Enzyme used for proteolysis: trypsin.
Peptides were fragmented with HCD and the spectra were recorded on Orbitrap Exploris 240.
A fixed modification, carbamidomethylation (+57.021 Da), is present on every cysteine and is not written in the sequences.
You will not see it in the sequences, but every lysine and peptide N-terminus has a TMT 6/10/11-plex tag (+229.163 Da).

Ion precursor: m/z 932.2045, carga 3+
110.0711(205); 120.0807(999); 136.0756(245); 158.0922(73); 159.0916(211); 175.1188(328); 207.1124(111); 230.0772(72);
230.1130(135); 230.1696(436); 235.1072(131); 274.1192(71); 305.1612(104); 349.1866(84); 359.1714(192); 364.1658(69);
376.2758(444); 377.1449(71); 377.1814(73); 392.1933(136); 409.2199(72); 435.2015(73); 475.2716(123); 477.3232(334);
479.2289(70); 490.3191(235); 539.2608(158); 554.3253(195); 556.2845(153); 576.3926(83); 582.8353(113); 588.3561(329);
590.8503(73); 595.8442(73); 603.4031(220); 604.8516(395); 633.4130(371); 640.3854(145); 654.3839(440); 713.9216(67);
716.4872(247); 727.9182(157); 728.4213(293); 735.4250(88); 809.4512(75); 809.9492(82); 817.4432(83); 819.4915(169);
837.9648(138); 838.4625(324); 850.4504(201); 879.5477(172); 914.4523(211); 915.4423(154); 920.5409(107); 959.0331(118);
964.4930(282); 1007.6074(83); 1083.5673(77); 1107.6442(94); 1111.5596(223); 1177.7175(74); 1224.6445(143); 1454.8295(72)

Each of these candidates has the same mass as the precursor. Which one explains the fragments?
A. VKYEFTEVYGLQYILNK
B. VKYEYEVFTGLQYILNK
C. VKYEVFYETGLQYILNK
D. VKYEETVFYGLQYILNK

D.

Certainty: confident
Explained peaks: y1 (376.2758) | y2 (490.3191) | y3 (603.4031) | y4 (716.4872) | y5 (879.5477) | y6 (1007.6074) | y8 (1177.7175) | b5 (1107.6442) | b5(2+) (554.3253) | b6(2+) (604.8516) | b7(2+) (654.3839) | b8 (1454.8295) | b8(2+) (727.9182) | b9(2+) (809.4512) | b10(2+) (837.9648) | b6-H2O(2+) (595.8442) | imm. F (120.0807) | imm. Y (136.0756) | whole tag (230.1696) | b9(2+) M+1 (809.9492)
Likely co-fragmented peptide: SGTIFDNFLITNDEAYAEEFGNETWGVTK, 4+, precursor 932.46. Ions: b3 (475.2716) | y2 (477.3232) | y3 (576.3926) | b4 (588.3561) | y4 (633.4130) | b5 (735.4250) | y5 (819.4915) | b6 (850.4504) | y6 (920.5409) | b7 (964.4930) | b8 (1111.5596) | b9 (1224.6445)